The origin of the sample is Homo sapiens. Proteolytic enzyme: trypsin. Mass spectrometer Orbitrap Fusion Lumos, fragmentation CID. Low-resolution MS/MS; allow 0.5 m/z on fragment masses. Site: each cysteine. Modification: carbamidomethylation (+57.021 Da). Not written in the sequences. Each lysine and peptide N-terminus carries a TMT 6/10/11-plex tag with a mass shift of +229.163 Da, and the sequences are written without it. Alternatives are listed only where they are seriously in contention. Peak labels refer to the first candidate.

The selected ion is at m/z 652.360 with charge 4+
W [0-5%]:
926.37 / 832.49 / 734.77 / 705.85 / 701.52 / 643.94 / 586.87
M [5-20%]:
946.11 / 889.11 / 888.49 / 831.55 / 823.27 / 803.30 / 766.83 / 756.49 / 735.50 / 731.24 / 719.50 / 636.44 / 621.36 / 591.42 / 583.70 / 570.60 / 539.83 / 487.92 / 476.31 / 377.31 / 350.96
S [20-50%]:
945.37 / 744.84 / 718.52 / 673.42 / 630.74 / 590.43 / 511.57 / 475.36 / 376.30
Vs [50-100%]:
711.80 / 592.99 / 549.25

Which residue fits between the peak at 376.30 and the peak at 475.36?
The spacing comes out at 99.06. That corresponds to valine (V), residue mass 99.07.

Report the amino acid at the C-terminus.
Lysine, K.

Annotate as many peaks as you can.
b17+++ (711.80), b14+++ (592.99), b13+++ (549.25), b16+++ (673.42), y3+ (590.43), b15+++ (630.74), y1+ (376.30), b12+++ (511.57), y4+ (718.52), y2+ (475.36), b15++ (945.37), b13++ (823.27), y12++ (803.30), y3+ isotope (591.42), y4+ isotope (719.50), y5+ (831.55), y1+ isotope (377.31), b5+ (756.49), y2+ isotope (476.31), b14++ (888.49), y4-NH3+ (701.52), y5+ isotope (832.49)

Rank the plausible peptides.
DNPSIFVHSPHALMLQDVK [near certain, 99%]